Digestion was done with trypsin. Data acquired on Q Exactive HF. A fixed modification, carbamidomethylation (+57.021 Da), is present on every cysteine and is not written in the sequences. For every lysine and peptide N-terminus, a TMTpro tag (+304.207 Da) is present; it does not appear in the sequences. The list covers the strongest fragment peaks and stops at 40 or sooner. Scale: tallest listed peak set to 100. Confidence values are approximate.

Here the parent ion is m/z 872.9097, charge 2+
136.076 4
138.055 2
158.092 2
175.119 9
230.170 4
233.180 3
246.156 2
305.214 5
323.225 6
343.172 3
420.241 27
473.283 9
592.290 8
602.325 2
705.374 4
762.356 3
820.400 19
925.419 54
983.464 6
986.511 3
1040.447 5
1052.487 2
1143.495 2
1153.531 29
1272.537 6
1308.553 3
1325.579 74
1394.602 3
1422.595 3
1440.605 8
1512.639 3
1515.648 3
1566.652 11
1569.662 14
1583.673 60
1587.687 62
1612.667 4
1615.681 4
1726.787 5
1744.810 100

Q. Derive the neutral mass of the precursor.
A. Take the m/z, subtract 1.00728, multiply what remains by 2, and you get 1743.805 Da.

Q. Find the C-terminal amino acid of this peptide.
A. Residue: arginine (R).

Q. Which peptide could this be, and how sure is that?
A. N(+0.98)GDIDYCELNAR, 99%

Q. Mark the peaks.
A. immonium Y at 136.076, y1-NH3+ at 158.092, y1+ at 175.119, y2+ at 246.156, whole tag at 305.214, y3-NH3+ at 343.172, b1+ at 420.241, y4+ at 473.283, b3+ at 592.290, y5+ at 602.325, b4+ at 705.374, y6+ at 762.356, b5+ at 820.400, y7+ at 925.419, b6+ at 983.464, y8+ at 1040.447, b7+ at 1143.495, y9+ at 1153.531, b8+ at 1272.537, y11-NH3+ at 1308.553, y11+ at 1325.579, parent+ at 1744.810

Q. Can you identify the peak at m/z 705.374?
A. The ion at m/z 705.374 is b4+, corresponding to the first 4 residues (NGDI), charge 1+.

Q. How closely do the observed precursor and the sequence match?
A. The calculated value is m/z 872.9102, and the resulting error is -0.6 ppm.

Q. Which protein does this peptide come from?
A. Neurexin-1 (Nrxn1, Q63372), residues 908 to 919; number of other genes with the same peptide: 1.

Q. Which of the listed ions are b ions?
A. b1, b3, b4, b5, b6, b7 and b8.